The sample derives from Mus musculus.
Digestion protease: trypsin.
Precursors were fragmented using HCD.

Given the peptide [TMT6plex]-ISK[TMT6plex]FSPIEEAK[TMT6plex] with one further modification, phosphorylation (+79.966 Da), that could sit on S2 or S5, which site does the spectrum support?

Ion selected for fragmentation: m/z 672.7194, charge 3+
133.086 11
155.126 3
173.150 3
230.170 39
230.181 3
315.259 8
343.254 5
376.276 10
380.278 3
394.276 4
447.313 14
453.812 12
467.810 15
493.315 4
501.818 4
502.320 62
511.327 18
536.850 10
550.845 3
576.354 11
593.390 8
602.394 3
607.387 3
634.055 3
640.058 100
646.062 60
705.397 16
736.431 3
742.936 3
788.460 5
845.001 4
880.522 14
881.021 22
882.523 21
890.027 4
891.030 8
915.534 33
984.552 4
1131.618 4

What is seen for b(3)++ at 394.276 and b(4)++ at 467.810 fits S5 and does not fit S2. The modification sits at S5, so the peptide is [TMT6plex]-ISK[TMT6plex]FS[Phospho]PIEEAK[TMT6plex].

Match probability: 99%
Peak assignments: 230.17 intact tag | 315.26 a(1) | 343.25 b(1) | 376.28 y(1) | 394.28 b(3)++ | 447.31 y(2) | 467.81 b(4)++ | 502.32 b(5)-H3PO4++ | 550.85 b(6)-H3PO4++ | 576.35 y(3) | 607.39 b(7)-H3PO4++ | 640.06 precursor-H3PO4+++ | 705.40 y(4) | 736.43 b(9)-H3PO4++ | 788.46 y(10)-H3PO4++ | 915.53 y(6) | 984.55 y(7)-H3PO4 | 1131.62 y(8)-H3PO4